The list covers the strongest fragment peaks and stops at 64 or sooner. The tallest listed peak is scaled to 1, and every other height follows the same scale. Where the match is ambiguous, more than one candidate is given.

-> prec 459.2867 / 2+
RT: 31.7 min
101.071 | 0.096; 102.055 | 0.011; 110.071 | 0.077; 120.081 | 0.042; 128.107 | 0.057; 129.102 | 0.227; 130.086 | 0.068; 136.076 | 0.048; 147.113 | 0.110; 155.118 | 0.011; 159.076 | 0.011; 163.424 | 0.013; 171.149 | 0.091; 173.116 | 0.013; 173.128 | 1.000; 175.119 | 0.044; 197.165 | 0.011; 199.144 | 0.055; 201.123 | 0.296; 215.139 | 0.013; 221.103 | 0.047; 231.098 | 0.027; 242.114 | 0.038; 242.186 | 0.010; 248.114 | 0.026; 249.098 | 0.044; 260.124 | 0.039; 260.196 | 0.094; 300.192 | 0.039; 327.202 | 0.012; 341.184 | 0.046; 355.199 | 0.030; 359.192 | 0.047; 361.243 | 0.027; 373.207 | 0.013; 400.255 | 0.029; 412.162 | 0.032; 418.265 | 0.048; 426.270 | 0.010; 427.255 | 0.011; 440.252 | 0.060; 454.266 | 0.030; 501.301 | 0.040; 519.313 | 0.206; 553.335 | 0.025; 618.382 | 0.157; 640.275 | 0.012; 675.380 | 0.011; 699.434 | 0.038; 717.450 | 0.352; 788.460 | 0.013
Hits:
1) TVVVTGTIK - 0.99
Modifications: none | Chemical formula: C41H76N10O13 | Calculated mass: 916.5593 Da | Intensity explained: 78% | Bond coverage: 7 of 8 | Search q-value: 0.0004 | Species: Sus scrofa | Neutral mass: 916.559 Da | Order not fixed by the main ion series: T1-V2
Annotation:
101.071 | 0.096 "n/a"; 102.055 | 0.011 "n/a"; 110.071 | 0.077 "n/a"; 120.081 | 0.042 "n/a"; 128.107 | 0.057 "n/a"; 129.102 | 0.227 "y1-H2O"; 130.086 | 0.068 "y1-NH3"; 136.076 | 0.048 "n/a"; 147.113 | 0.110 "y1"; 155.118 | 0.011 "n/a"; 159.076 | 0.011 "internal-TG"; 163.424 | 0.013 "n/a"; 171.149 | 0.091 "internal-VV-CO"; 173.116 | 0.013 "n/a"; 173.128 | 1.000 "a2"; 175.119 | 0.044 "n/a"; 197.165 | 0.011 "n/a"; 199.144 | 0.055 "internal-VV"; 201.123 | 0.296 "b2"; 215.139 | 0.013 "internal-TI"; 221.103 | 0.047 "n/a"; 231.098 | 0.027 "n/a"; 242.114 | 0.038 "internal-TGT-H2O"; 242.186 | 0.010 "y2-H2O"; 248.114 | 0.026 "n/a"; 249.098 | 0.044 "n/a"; 260.124 | 0.039 "internal-TGT"; 260.196 | 0.094 "y2"; 300.192 | 0.039 "b3"; 327.202 | 0.012 "n/a"; 341.184 | 0.046 "n/a"; 355.199 | 0.030 "n/a"; 359.192 | 0.047 "internal-VTGT"; 361.243 | 0.027 "y3"; 373.207 | 0.013 "internal-TGTI"; 400.255 | 0.029 "y4-H2O"; 412.162 | 0.032 "n/a"; 418.265 | 0.048 "y4"; 426.270 | 0.010 "n/a"; 427.255 | 0.011 "n/a"; 440.252 | 0.060 "n/a"; 454.266 | 0.030 "n/a"; 501.301 | 0.040 "y5-H2O"; 519.313 | 0.206 "y5"; 553.335 | 0.025 "n/a"; 618.382 | 0.157 "y6"; 640.275 | 0.012 "n/a"; 675.380 | 0.011 "n/a"; 699.434 | 0.038 "y7-H2O"; 717.450 | 0.352 "y7"; 788.460 | 0.013 "n/a"

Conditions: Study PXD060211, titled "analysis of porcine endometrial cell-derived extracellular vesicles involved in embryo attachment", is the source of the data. Species of origin: Sus scrofa domesticus. Recorded for this sample: strain: primary endometrial cells; material: extracellular vesicles from cell culture medium; medium: DMEM without fetal bovine serum. Protease for the digest: trypsin. The mass spectrometer used for acquisition was Q Exactive.